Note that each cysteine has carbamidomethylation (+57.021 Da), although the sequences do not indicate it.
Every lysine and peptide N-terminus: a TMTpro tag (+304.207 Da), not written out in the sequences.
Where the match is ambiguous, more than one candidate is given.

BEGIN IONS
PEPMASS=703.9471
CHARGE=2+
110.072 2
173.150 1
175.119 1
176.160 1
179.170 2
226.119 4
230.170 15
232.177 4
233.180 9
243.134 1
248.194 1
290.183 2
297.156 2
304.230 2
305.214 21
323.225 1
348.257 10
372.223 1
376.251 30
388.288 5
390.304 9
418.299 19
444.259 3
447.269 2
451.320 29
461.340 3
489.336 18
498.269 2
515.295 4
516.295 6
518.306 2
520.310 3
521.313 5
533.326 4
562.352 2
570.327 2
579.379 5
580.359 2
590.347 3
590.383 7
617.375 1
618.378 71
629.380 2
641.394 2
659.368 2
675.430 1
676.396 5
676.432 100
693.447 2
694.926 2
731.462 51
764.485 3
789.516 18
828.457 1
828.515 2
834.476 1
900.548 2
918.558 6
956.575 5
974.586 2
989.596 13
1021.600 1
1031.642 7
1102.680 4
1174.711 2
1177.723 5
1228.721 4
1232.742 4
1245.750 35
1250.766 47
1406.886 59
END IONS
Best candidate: ALELPQK, very strong, 99%
Mods: only the fixed ones
Monoisotopic mass: 1405.8790 Da
Mass error: +0.5 ppm
Bonds covered: 6 of 6
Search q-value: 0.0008
Order not fixed by the main ion series: none
Marked peaks:
mz,ion
451.320,y1+
579.379,y2+
676.432,y3+
789.516,y4+
918.558,y5+
1031.642,y6+
376.251,b1+
489.336,b2+
618.378,b3+
731.462,b4+
828.515,b5+
956.575,b6+
562.352,y2-NH3+
900.548,y5-H2O+
348.257,a1+
461.340,a2+
590.383,a3+
1406.886,parent+
226.119,PQ internal
243.134,LE internal
305.214,whole tag

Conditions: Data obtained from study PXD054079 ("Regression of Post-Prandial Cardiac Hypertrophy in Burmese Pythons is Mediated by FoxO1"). Sample origin: Python bivittatus. Conditions of this sample: material: heart ventricle tissue; mixed: pooled feeding timepoints (TMT multiplex). enzyme=trypsin. The instrument was Q Exactive HF-X. Processing: isotope clusters collapsed and converted to charge 1; other peaks left as measured.